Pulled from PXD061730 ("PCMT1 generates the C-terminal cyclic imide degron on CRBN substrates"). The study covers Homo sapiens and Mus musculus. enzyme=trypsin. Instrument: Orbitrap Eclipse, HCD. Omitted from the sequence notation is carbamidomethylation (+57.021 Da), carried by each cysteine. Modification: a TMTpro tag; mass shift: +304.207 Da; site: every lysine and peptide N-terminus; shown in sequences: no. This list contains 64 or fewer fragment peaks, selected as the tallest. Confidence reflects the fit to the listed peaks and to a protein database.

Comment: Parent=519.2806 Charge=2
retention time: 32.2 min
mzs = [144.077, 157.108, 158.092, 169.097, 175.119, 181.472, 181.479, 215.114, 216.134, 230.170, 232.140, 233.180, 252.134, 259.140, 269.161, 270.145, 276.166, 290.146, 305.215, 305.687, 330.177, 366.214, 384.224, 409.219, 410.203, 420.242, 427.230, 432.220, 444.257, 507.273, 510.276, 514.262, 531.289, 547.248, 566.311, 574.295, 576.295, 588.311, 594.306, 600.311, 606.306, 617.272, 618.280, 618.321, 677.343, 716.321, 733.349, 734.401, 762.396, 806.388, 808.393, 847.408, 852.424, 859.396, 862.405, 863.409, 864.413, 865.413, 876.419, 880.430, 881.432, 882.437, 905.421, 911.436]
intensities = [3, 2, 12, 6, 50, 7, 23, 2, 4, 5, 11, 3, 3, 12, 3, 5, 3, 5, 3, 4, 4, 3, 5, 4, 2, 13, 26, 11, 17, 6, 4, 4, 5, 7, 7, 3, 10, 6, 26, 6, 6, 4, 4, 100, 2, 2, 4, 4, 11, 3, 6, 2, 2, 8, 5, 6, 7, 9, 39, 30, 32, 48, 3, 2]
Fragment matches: 175.12 is y1 +R, 276.17 is y2 +T, 444.26 is y4 +PA, 531.29 is y5 +S, 618.32 is y6 +S, 420.24 is b1 +D, 507.27 is b2 +S, 594.31 is b3 +S, 762.40 is b5 +PA, 157.11 is y1-H2O, 158.09 is y1-NH3, 259.14 is y2-NH3, 330.18 is y3-NH3, 427.23 is y4-NH3, 514.26 is y5-NH3, 600.31 is y6-H2O, 576.30 is b3-H2O, 566.31 is a3, 734.40 is a5, 510.28 is precursor-H2O^2+, 169.10 is PA internal, 252.13 is PAT-H2O internal, 270.15 is PAT internal, 305.22 is whole tag
Assignment: DSSPATR
Probability correct: 98%
Theoretical neutral mass: 1036.5474 Da
Error: -0.7 ppm
Explained intensity: 50%
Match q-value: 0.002
Protein's organism: Mus musculus